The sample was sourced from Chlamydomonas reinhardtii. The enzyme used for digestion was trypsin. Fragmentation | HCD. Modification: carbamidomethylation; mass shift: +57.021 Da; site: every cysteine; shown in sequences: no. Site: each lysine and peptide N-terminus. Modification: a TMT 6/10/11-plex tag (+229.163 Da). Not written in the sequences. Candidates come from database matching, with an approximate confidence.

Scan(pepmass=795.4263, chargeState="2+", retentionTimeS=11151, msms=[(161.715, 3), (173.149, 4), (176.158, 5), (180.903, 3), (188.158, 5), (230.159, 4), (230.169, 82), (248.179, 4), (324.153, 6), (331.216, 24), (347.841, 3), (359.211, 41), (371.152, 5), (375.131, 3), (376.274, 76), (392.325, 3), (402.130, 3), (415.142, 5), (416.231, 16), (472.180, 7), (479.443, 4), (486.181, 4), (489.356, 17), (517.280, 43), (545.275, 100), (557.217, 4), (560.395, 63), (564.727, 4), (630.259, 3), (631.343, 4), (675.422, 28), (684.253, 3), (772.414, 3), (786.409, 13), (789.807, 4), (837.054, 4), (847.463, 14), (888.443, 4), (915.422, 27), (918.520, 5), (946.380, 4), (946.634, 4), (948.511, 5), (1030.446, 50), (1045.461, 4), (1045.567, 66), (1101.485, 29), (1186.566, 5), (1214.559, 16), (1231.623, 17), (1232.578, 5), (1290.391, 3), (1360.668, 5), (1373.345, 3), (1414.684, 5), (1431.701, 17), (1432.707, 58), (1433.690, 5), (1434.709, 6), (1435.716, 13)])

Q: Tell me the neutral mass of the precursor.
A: 1588.838 Da [(m/z − 1.00728) × 2].

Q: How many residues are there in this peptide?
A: Residue count: 11.

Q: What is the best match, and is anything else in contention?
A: EGEPTGDDAIK, 99%

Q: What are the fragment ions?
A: {"whole tag": 230.169, "a1": 331.216, "b1": 359.211, "int. PTGD": 371.152, "y1": 376.274, "b2": 416.231, "int. PTGDD": 486.181, "y2": 489.356, "a3": 517.280, "b3": 545.275, "int. PTGDDA": 557.217, "y3": 560.395, "y4": 675.422, "prec-H2O++": 786.409, "y6": 847.463, "b7": 915.422, "y7": 948.511, "b8": 1030.446, "y8": 1045.567, "b9": 1101.485, "a10": 1186.566, "b10": 1214.559, "y10": 1231.623}

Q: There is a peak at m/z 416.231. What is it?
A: m/z 416.231 is b2: the first 2 residues (EG), charge 1+.

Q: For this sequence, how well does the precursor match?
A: Error in ppm: +1.9 (calculated m/z 795.4248).